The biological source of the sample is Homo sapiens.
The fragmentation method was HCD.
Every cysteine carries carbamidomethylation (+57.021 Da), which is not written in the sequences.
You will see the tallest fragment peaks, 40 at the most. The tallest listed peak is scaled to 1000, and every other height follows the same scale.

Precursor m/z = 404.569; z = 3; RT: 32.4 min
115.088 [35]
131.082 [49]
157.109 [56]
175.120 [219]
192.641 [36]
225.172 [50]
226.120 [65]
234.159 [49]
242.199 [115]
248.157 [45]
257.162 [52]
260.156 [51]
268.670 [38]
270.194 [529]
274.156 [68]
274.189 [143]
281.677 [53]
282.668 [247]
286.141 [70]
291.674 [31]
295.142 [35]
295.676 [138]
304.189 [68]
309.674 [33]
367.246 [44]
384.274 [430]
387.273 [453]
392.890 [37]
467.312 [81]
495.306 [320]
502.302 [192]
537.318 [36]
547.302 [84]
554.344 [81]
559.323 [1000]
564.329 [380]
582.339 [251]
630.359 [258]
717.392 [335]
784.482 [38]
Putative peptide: RLPQSAGDLVR (0.99)
Chemical formula: C51H90N18O16 | Protein: Protein N-terminal asparagine amidohydrolase (NTAN1, Q96AB6) | Location: 11-21 | Taxon: Homo sapiens | Residues the ladder does not order: R1-L2
Interpreted peaks: 175.12 (y1) | 274.19 (y2) | 387.27 (y3) | 502.30 (y4) | 559.32 (y5) | 630.36 (y6) | 717.39 (y7) | 270.19 (b2) | 367.25 (b3) | 495.31 (b4) | 248.16 (b4^2) | 582.34 (b5) | 291.67 (b5^2) | 157.11 (y1-18) | 257.16 (y2-17) | 564.33 (b5-18) | 282.67 (b5-18^2) | 242.20 (a2) | 467.31 (a4) | 554.34 (a5) | 226.12 (int(PQ)) | 286.14 (int(GDL))